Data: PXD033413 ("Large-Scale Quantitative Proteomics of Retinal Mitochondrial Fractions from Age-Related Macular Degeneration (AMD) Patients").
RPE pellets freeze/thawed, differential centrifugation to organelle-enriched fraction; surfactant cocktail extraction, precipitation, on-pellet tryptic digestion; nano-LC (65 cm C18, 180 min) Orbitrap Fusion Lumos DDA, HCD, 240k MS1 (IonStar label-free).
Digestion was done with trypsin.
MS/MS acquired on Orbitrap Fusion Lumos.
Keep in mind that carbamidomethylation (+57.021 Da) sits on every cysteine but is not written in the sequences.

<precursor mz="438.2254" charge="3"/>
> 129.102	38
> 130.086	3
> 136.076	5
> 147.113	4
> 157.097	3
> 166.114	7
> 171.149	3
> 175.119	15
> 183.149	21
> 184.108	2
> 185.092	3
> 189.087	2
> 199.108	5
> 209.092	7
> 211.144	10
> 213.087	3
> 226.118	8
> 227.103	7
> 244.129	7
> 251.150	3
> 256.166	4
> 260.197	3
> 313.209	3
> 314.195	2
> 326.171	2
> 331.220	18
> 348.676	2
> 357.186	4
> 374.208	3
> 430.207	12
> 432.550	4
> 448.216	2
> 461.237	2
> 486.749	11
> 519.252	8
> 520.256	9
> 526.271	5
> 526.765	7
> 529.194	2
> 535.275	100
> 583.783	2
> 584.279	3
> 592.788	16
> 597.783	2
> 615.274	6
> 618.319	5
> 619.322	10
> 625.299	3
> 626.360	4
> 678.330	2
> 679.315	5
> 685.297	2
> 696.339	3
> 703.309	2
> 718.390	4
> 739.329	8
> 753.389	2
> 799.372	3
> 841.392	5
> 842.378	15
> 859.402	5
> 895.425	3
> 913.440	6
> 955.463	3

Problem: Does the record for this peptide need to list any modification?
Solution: No modification to report.

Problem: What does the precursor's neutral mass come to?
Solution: Taking the proton mass 1.00728 off the m/z and then multiplying by 3 gives 1311.654 Da.

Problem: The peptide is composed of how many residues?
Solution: A total of 10 residues.

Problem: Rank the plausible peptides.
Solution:
1. KDPIYSYDRR (near certain)

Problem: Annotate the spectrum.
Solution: 535.275 y8 2+, 183.149 internal PI-CO, 331.220 y2, 592.788 y9 2+, 842.378 y6-NH3, 175.119 y1, 430.207 y6 2+, 486.749 y7 2+, 211.144 internal PI, 226.118 b2-H2O, 739.329 internal PIYSYD, 244.129 b2, 166.114 y2 2+, 227.103 b2-NH3, 526.765 y8-NH3 2+, 136.076 imm(Y), 679.315 y5-NH3, 859.402 y6, 526.271 y8-H2O 2+, 841.392 y6-H2O, 357.186 y8 3+, 432.550 precursor-NH3 3+, 955.463 y7-NH3, 313.209 y2-H2O, 213.087 internal DP, 696.339 y5, 584.279 y9-NH3 2+, 185.092 internal DP-CO, 374.208 internal PIY, 348.676 y5 2+, 314.195 y2-NH3, 529.194 internal YSYD, 583.783 y9-H2O 2+, 326.171 internal DPI, 678.330 y5-H2O, 461.237 internal PIYS
Apparently also in the isolation window: GVVVATGDR [z=2] - 157.097 b2, 256.166 b3, 448.216 y4, 519.252 y5, 618.319 y6